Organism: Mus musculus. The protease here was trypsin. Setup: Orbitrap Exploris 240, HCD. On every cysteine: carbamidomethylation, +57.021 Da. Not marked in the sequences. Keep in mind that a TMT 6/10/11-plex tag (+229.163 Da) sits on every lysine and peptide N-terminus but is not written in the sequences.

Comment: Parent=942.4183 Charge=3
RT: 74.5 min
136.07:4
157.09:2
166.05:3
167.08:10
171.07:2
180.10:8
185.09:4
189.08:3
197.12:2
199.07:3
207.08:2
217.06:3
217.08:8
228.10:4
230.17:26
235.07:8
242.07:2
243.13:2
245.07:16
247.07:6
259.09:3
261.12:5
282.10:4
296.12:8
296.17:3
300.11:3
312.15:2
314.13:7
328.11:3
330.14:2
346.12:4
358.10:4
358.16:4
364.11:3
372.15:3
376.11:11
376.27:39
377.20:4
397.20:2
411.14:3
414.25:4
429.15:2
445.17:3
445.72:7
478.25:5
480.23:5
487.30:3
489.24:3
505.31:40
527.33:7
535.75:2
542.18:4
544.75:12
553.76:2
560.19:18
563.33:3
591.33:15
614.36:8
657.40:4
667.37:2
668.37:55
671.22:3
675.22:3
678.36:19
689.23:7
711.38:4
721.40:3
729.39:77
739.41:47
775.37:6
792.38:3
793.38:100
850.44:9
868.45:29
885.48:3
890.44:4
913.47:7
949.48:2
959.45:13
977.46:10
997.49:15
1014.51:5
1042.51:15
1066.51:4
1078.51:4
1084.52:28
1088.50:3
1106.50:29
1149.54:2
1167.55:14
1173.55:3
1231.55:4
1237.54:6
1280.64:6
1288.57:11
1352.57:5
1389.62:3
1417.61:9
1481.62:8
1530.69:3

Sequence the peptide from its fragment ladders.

The precursor is at m/z 942.4183, its charge is 3+, and its neutral mass is 2824.233 Da.

y ladder from the C-terminus, baseline water + proton = 19.018:
y1 376.27: +357.25 = K(+229.16)
y2 505.31: +129.04 = E
y3 668.37: +163.06 = Y
y4 739.41: +71.04 = A
y5 868.45: +129.04 = E
y6 997.49: +129.04 = E
y7 1084.52: +87.03 = S
y8 1231.55: +147.03 = M(+15.99)
From the last y ion to the whole peptide (MH+): 1593.69 = a stretch that the mass alone does not identify

b series, read from the N-terminus, beginning at a proton (1.007):
b1 377.20: +376.19 = M(+15.99) with the terminal +229.16
b2 478.25: +101.05 = T
b3 591.33: +113.08 = L/I
b4 678.36: +87.03 = S
b5 793.38: +115.02 = D
b6 890.44: +97.06 = P
b7 977.46: +87.02 = S
b8 1106.50: +129.04 = E
b9 1237.54: +131.04 = M
b10 1352.57: +115.03 = D
b11 1481.62: +129.05 = E

From b 1481.62, y 1231.55 and the neutral mass: 113.08 = L/I

So the match is M[Oxidation]TLSDPSEMDELM[Oxidation]SEEAYEK, and its mass works out to 2824.275 Da. The ladders do not distinguish L from I.

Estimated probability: 99%
Fragment annotation: 136.07 (immonium Y); 157.09 (internal-PS-CO); 167.08 (internal-PS-H2O); 185.09 (internal-PS); 189.08 (internal-SE-CO); 199.07 (internal-SE-H2O); 207.08 (internal-M[Oxidation]S-CO); 217.06 (internal-M[Oxidation]S-H2O); 217.08 (internal-SE); 230.17 (tag ion); 235.07 (internal-M[Oxidation]S); 243.13 (internal-EL); 245.07 (internal-DE); 247.07 (internal-MD); 259.09 (internal-EE); 261.12 (internal-LM[Oxidation]); 282.10 (internal-SDP-H2O); 296.12 (internal-PSE-H2O); 300.11 (internal-SDP); 314.13 (internal-PSE); 328.11 (internal-SEE-H2O); 346.12 (internal-SEE); 358.10 (internal-EMD-H2O); 358.16 (internal-DEL); 364.11 (internal-M[Oxidation]SE); 376.11 (internal-EMD); 376.27 (y1); 377.20 (b1); 414.25 (b2-CH4SO); 429.15 (internal-DPSE); 445.17 (internal-PSEM); 478.25 (b2); 487.30 (y2-H2O); 505.31 (y2); 527.33 (b3-CH4SO); 560.19 (internal-PSEMD); 563.33 (a3); 591.33 (b3); 614.36 (b4-CH4SO); 668.37 (y3); 678.36 (b4); 689.23 (internal-PSEMDE); 721.40 (y4-H2O); 729.39 (b5-CH4SO); 739.41 (y4); 775.37 (b5-H2O); 793.38 (b5); 850.44 (y5-H2O); 868.45 (y5); 890.44 (b6); 913.47 (b7-CH4SO); 949.48 (a7); 959.45 (b7-H2O); 977.46 (b7); 997.49 (y6); 1042.51 (b8-CH4SO); 1066.51 (y7-H2O); 1078.51 (a8); 1084.52 (y7); 1088.50 (b8-H2O); 1106.50 (b8); 1167.55 (y8-CH4SO); 1173.55 (b9-CH4SO); 1231.55 (y8); 1237.54 (b9); 1280.64 (y9-CH4SO); 1288.57 (b10-CH4SO); 1352.57 (b10); 1417.61 (b11-CH4SO); 1481.62 (b11); 1530.69 (b12-CH4SO)